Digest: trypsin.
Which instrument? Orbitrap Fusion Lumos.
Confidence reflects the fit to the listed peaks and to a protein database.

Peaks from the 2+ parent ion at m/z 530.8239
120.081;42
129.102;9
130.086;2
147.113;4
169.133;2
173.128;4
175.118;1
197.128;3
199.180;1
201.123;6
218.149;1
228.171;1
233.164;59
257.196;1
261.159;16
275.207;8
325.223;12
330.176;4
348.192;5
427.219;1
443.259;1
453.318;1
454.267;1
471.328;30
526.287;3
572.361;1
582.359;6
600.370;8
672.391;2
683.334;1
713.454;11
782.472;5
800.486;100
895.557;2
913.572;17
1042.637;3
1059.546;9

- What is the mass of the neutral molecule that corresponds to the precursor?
  In daltons, 1059.633, from (m/z − 1.00728) × 2.

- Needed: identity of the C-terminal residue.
  That is lysine (K).

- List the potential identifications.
  FLSLEPVKK (99%)

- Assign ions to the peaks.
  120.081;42 [immonium F]
129.102;9 [y1-H2O]
130.086;2 [y1-NH3]
147.113;4 [y1]
169.133;2 [internal-PV-CO]
173.128;4 [internal-LS-CO]
175.118;1 [none]
197.128;3 [internal-PV]
199.180;1 [none]
201.123;6 [internal-LS]
218.149;1 [none]
228.171;1 [internal-VK]
233.164;59 [a2]
257.196;1 [y2-H2O]
261.159;16 [b2]
275.207;8 [y2]
325.223;12 [internal-PVK]
330.176;4 [none]
348.192;5 [b3]
427.219;1 [internal-SLEP]
443.259;1 [none]
453.318;1 [y4-H2O]
454.267;1 [internal-EPVK]
471.328;30 [y4]
526.287;3 [none]
572.361;1 [none]
582.359;6 [y5-H2O]
600.370;8 [y5]
672.391;2 [none]
683.334;1 [none]
713.454;11 [y6]
782.472;5 [y7-H2O]
800.486;100 [y7]
895.557;2 [y8-H2O]
913.572;17 [y8]
1042.637;3 [none]
1059.546;9 [none]

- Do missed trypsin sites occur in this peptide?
  Total missed: 1 (after K8).

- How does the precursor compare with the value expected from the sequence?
  Using the theoretical m/z of 530.8237, one obtains an error of +0.4 ppm.